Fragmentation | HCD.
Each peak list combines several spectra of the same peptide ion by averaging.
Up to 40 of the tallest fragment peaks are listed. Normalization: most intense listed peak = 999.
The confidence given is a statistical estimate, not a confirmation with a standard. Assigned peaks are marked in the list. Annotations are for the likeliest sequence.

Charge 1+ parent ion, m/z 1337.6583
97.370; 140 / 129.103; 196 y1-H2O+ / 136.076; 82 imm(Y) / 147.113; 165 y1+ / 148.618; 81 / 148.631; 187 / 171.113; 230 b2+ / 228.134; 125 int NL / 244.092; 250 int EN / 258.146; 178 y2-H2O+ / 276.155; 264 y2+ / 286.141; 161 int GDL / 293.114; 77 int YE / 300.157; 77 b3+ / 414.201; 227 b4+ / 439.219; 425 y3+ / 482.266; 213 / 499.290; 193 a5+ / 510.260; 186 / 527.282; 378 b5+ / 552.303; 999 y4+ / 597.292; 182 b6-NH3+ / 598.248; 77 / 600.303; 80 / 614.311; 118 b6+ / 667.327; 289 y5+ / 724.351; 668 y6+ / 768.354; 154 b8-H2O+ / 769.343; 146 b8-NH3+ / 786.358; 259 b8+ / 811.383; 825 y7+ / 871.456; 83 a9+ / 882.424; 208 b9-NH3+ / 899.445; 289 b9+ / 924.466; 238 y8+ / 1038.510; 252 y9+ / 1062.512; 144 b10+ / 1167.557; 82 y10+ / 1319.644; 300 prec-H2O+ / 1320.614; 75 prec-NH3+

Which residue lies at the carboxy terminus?
K = lysine.

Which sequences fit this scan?
#1 GLENLSGDLYEK, very high

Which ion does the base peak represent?
m/z 552.303 is assigned as y4+, that is, the last 4 residues (LYEK), charge 1+.

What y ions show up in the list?
y1, y2, y3, y4, y5, y6, y7, y8, y9 and y10.